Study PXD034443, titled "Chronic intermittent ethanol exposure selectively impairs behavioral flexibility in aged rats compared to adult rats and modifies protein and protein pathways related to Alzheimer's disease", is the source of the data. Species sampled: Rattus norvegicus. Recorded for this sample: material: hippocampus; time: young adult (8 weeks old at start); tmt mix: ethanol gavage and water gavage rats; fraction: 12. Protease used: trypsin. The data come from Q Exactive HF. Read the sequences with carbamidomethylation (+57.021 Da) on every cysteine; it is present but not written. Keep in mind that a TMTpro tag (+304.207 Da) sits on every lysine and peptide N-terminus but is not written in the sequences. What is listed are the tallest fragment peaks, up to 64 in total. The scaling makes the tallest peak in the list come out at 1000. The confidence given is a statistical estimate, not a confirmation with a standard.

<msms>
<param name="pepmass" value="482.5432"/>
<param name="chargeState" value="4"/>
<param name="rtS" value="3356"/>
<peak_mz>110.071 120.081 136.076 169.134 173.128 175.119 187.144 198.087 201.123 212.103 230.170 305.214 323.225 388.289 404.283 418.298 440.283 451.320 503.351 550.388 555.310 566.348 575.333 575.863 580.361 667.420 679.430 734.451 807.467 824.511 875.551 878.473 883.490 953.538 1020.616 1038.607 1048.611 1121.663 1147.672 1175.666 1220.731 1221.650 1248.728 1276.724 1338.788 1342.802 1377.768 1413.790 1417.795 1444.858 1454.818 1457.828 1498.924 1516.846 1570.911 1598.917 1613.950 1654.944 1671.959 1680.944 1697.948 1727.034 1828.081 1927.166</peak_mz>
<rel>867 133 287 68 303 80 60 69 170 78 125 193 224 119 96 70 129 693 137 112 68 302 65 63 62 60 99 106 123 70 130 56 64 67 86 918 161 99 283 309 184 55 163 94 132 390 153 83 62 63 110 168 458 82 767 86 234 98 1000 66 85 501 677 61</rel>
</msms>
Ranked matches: {"VTLDYRPVIDK": "fairly confident"}
Chemical formula: C76[13C]14H149N17[15N]4O24
Calculated mass: 1926.1435 Da
Precursor error: +0.1 ppm
Intensity explained: 17%
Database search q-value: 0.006
From protein: Succinate dehydrogenase [ubiquinone] flavoprotein subunit, mitochondrial (Sdha, Q920L2)
Protein positions: 629-639
Residues the ladder does not order: T2-R6
Annotation:
* 136.076 = imm(Y)
* 305.214 = tag ion
* 404.283 = b1
* 451.320 = y1
* 566.348 = y2
* 575.333 = b7^2
* 679.430 = y3
* 875.551 = y5
* 1220.731 = a8
* 1248.728 = b8